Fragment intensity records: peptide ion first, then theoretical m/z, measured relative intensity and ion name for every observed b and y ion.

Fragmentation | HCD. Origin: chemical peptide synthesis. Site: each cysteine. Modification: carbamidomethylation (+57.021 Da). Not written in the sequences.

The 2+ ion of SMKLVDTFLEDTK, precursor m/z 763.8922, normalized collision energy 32
{147.113, 51} [y1],
{248.160, 34} [y2],
{347.175, 40} [b3],
{363.187, 29} [y3],
{460.259, 63} [b4],
{559.327, 26} [b5],
{654.856, 51} [y11++],
{720.376, 19} [y12++],
{853.430, 39} [y7],
{968.457, 62} [y8],
{1067.526, 100} [y9],
{1180.610, 64} [y10],
{1308.705, 21} [y11]

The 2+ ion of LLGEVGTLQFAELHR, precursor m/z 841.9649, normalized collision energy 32
{175.119, 28} [y1],
{227.175, 34} [b2],
{284.197, 21} [b3],
{312.178, 18} [y2],
{413.239, 27} [b4],
{425.262, 20} [y3],
{507.280, 2} [y8++],
{512.308, 4} [b5],
{554.305, 15} [y4],
{569.329, 1} [b6],
{586.315, 5} [y10++],
{625.342, 24} [y5],
{635.849, 8} [y11++],
{670.377, 3} [b7],
{700.370, 2} [y12++],
{728.881, 9} [y13++],
{772.410, 39} [y6],
{783.461, 1} [b8],
{785.423, 5} [y14++],
{900.469, 45} [y7],
{1013.553, 31} [y8],
{1114.600, 21} [y9],
{1129.625, 1} [b11],
{1171.622, 100} [y10],
{1270.690, 32} [y11],
{1399.733, 3} [y12],
{1456.754, 24} [y13]

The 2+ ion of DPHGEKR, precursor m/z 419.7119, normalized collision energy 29
{175.119, 16} [y1],
{213.087, 1} [b2],
{303.214, 16} [y2],
{313.672, 100} [y5++],
{350.146, 3} [b3],
{362.198, 73} [y6++],
{432.257, 3} [y3],
{489.278, 41} [y4],
{626.337, 17} [y5]

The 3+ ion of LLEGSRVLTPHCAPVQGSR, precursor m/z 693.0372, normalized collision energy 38
{175.119, 16} [y1],
{227.175, 28} [b2],
{262.151, 2} [y2],
{319.172, 6} [y3],
{322.180, 6} [y6++],
{356.218, 2} [b3],
{378.224, 1} [b7++],
{434.766, 2} [b8++],
{447.231, 11} [y4],
{485.290, 4} [b9++],
{506.243, 12} [y9++],
{533.816, 2} [b10++],
{546.299, 8} [y5],
{554.769, 9} [y10++],
{602.346, 12} [b11++],
{605.293, 2} [y11++],
{643.352, 100} [y6],
{656.373, 7} [b6],
{682.361, 7} [b12++],
{714.389, 60} [y7],
{717.880, 4} [b13++],
{755.441, 9} [b7],
{861.447, 14} [y16++],
{868.525, 13} [b8],
{874.420, 91} [y8],
{908.480, 1} [b17++],
{925.968, 35} [y17++],
{969.573, 61} [b9],
{982.510, 16} [y18++],
{1011.479, 22} [y9],
{1108.532, 17} [y10],
{1203.684, 8} [b11],
{1209.579, 2} [y11],
{1322.663, 2} [y12]

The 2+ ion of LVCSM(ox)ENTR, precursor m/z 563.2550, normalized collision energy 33
{175.119, 4} [y1],
{213.160, 21} [b2],
{276.167, 5} [y2],
{373.190, 7} [b3],
{377.163, 2} [y6++],
{390.210, 9} [y3],
{457.179, 32} [y7++],
{506.713, 5} [y8++],
{519.252, 14} [y4],
{666.288, 15} [y5],
{736.300, 2} [b6],
{753.320, 48} [y6],
{850.343, 20} [b7],
{913.350, 100} [y7],
{1012.419, 7} [y8]

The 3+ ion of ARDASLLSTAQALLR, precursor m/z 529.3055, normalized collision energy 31
{175.119, 18} [y1],
{288.203, 12} [y2],
{300.695, 3} [y5++],
{307.666, 5} [b6++],
{336.214, 5} [y6++],
{364.208, 13} [b7++],
{386.737, 2} [y7++],
{401.287, 17} [y3],
{407.725, 6} [b8++],
{472.324, 42} [y4],
{501.242, 17} [b5],
{600.383, 60} [y5],
{614.326, 100} [b6],
{622.372, 3} [y12++],
{671.420, 42} [y6],
{679.886, 4} [y13++],
{727.410, 39} [b7],
{772.468, 21} [y7],
{814.442, 12} [b8],
{859.500, 37} [y8],
{915.489, 5} [b9],
{972.584, 4} [y9],
{986.527, 7} [b10]

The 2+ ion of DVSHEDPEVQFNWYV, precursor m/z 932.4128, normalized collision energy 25
{281.150, 35} [y2],
{439.194, 2} [b4],
{467.229, 11} [y3],
{504.717, 3} [b9++],
{568.236, 6} [b5],
{568.746, 11} [b10++],
{581.272, 5} [y4],
{642.281, 10} [b11++],
{683.263, 23} [b6],
{699.302, 20} [b12++],
{728.340, 7} [y5],
{780.316, 1} [b7],
{792.342, 100} [b13++],
{856.399, 13} [y6],
{873.873, 17} [b14++],
{909.358, 16} [b8],
{955.467, 1} [y7],
{1008.427, 44} [b9],
{1136.485, 31} [b10],
{1181.563, 4} [y9],
{1283.554, 13} [b11],
{1397.597, 18} [b12],
{1583.676, 3} [b13]

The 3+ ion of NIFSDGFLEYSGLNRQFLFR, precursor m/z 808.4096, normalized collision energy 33
{175.119, 12} [y1],
{228.134, 38} [b2],
{322.187, 3} [y2],
{375.203, 9} [b3],
{575.828, 3} [y9++],
{582.340, 1} [y4],
{619.344, 4} [y10++],
{700.875, 16} [y11++],
{710.398, 1} [y5],
{765.397, 12} [y12++],
{821.939, 17} [y13++],
{895.473, 8} [y14++],
{923.984, 62} [y15++],
{981.497, 19} [y16++],
{1025.013, 54} [y17++],
{1098.547, 100} [y18++]

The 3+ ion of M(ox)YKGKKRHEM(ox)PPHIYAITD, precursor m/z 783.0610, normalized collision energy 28
{134.045, 7} [y1],
{235.092, 95} [y2],
{419.214, 11} [y4],
{587.811, 21} [b9++],
{661.329, 23} [b10++],
{826.911, 100} [b13++],
{883.453, 77} [b14++],
{954.991, 17} [y16++],
{964.985, 29} [b15++],
{1000.503, 84} [b16++],
{1057.045, 50} [b17++]